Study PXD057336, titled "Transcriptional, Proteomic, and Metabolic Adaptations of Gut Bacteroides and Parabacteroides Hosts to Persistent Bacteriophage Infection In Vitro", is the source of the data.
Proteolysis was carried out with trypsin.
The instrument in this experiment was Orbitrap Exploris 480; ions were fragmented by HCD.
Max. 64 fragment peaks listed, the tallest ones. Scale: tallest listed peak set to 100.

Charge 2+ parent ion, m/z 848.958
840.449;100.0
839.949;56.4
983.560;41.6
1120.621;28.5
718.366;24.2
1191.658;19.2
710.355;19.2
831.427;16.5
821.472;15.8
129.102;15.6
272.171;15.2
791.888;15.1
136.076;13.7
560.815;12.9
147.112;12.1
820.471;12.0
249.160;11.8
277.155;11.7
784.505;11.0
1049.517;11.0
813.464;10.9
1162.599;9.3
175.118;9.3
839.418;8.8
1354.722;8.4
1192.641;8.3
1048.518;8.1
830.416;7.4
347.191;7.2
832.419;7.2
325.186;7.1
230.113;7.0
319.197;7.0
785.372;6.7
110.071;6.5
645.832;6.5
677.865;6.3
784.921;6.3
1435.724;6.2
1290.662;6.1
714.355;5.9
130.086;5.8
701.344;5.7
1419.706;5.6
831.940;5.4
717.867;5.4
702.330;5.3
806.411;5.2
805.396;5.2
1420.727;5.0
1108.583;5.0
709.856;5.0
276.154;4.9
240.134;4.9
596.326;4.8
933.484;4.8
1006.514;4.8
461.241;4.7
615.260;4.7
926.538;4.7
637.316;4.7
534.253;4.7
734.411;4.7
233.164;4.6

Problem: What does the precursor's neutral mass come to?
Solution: From (m/z − 1.00728) × 2 we get 1695.901 Da.

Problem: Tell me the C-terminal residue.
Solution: It is arginine (R).

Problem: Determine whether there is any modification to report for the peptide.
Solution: No modifications to list.

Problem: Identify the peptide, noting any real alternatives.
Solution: QTLYAHGIQSNLVPR
Assignment confidence: 99%

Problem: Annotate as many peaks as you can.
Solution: [(175.12, "y1"), (272.17, "y2"), (813.46, "y7"), (926.54, "y8"), (983.56, "y9"), (1120.62, "y10"), (560.82, "y10(2+)"), (1191.66, "y11"), (596.33, "y11(2+)"), (1354.72, "y12"), (677.87, "y12(2+)"), (734.41, "y13(2+)"), (784.92, "y14(2+)"), (230.11, "b2"), (714.36, "b6"), (325.19, "b3-H2O"), (839.95, "parent-H2O(2+)"), (840.45, "parent-NH3(2+)"), (110.07, "immonium H"), (136.08, "immonium Y")]
Looks chimeric with: IYEQIDKDLTEAEK (2+), giving y1 147.11, y2 276.15, b2 277.16, y3 347.19, b4 534.25, y7 805.40, y8 933.48, y9 1048.52, b12 1419.71